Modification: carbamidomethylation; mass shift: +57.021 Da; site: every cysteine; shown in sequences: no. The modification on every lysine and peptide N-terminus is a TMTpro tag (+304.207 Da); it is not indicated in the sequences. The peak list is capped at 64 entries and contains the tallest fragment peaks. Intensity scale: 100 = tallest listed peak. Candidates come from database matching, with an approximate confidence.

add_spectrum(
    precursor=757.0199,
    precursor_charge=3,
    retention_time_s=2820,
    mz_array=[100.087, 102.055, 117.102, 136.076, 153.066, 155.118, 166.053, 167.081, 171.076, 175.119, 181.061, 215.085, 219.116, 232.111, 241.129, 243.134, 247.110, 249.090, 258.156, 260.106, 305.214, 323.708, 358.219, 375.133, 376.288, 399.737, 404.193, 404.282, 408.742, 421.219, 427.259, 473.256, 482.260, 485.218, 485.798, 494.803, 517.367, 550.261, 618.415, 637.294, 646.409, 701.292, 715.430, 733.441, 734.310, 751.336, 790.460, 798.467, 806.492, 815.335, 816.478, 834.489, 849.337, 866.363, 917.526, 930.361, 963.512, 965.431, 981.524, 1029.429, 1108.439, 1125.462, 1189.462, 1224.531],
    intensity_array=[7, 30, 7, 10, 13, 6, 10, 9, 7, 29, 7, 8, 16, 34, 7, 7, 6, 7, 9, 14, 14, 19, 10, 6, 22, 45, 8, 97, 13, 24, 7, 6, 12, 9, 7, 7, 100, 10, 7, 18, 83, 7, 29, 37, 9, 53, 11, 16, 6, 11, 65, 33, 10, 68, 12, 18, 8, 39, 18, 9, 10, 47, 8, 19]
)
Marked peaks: y1 175.119; y3 485.218; y5 701.292; y6 815.335; y7 930.361; y8 1029.429; y9 1189.462; b1 404.282; b2 517.367; b3 646.409; b4 733.441; b5 834.489; b6 981.524; y2-CH4SO 258.156; y2-NH3++ 153.066; y3-CH4SO 421.219; y4-CH4SO 550.261; y5-CH4SO 637.294; y6-CH4SO 751.336; y7-CH4SO 866.363; y8-CH4SO 965.431; y9-CH4SO 1125.462; y10-CH4SO 1224.531; b4-H2O 715.430; b5-H2O 816.478; b6-CH4SO 917.526; b6-H2O 963.512; a1 376.288; a3 618.415; a5 806.492; int(M[+15.9949]V-CO) 219.116; int(VC-CO) 232.111; int(LE) 243.134; int(M[+15.9949]V) 247.110; int(TM[+15.9949]) 249.090; int(VC) 260.106; int(CVD) 375.133; immonium E 102.055; immonium Y 136.076; whole tag 305.214
Best hit: VLESTM[+15.9949]VCVDNSEYM[+15.9949]R (0.99)
Matched intensity: 80%
Bonds covered: 13 of 15
Observed mass: 2268.038 Da
Order not fixed by the main ion series: S12-E13, Y14-M15

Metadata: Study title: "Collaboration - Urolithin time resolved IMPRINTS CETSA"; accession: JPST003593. Organism: Homo sapiens. Recorded for this sample: strain: HEK293; material: cells; fraction: 8. The peptides result from digestion with trypsin. The spectra come from Q Exactive, and fragmentation was by HCD.